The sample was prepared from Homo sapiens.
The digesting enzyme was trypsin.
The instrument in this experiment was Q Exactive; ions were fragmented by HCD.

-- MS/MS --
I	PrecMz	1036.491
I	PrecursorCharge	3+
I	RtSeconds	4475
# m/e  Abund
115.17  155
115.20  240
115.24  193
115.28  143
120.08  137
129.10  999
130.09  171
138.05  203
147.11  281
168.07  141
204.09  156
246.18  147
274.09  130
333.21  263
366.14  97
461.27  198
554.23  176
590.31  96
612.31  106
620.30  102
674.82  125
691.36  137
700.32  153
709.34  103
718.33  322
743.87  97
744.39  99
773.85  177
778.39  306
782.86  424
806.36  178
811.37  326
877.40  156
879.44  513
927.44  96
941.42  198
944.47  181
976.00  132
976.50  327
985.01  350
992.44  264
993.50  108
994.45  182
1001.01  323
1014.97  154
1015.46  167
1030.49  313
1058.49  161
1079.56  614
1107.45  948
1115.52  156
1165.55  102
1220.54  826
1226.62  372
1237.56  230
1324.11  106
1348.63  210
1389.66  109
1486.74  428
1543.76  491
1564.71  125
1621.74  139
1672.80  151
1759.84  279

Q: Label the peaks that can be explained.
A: {"y1 +K": 147.11, "y2 +V": 246.18, "y3 +S": 333.21, "y4 +Q": 461.27, "y5 +E": 590.31, "y6 +T": 691.36, "y7 +S": 778.39, "y8 +T": 879.44, "y10 +SL": 1079.56, "y11 +F": 1226.62, "y13 +PY": 1486.74, "y13^2+": 743.87, "y14 +G": 1543.76, "y15 +E": 1672.80, "y16 +S": 1759.84, "y17^2+ +K": 944.47, "y18^2+ +L": 1001.01, "b5": 620.30, "b7 +GE": 806.36, "b8 +A": 877.40, "b10 +DD": 1107.45, "b10^2+": 554.23, "b11 +L": 1220.54, "b12 +K": 1348.63, "b12^2+": 674.82, "b13^2+ +S": 718.33, "b14 +E": 1564.71, "b14^2+": 782.86, "b15 +G": 1621.74, "b15^2+": 811.37, "b17^2+ +PY": 941.42, "b21^2+": 1165.55, "b24^2+ +STE": 1324.11, "y1-NH3": 130.09, "b13-H2O^2+": 709.34, "b14-H2O^2+": 773.85, "a2": 129.10, "parent-H2O^3+": 1030.49, "imm. F": 120.08}

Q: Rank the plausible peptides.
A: VGFC[Carbamidomethyl]RGEADDLKSEGPYFSLTSTEQSVK
Estimated confidence: 99%
Lower-ranked matches: n/a

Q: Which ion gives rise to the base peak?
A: The signal at m/z 129.10 corresponds to a2, namely the first 2 residues (VG), charge 1+, minus CO.

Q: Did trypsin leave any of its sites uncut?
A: 2 (after R5 and K12).

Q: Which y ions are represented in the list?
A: y1, y2, y3, y4, y5, y6, y7, y8, y10, y11, y13, y14, y15, y16, y17 and y18.

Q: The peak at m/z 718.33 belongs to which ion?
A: m/z 718.33: b13^2+, the first 13 residues (VGFCRGEADDLKS), charge 2+.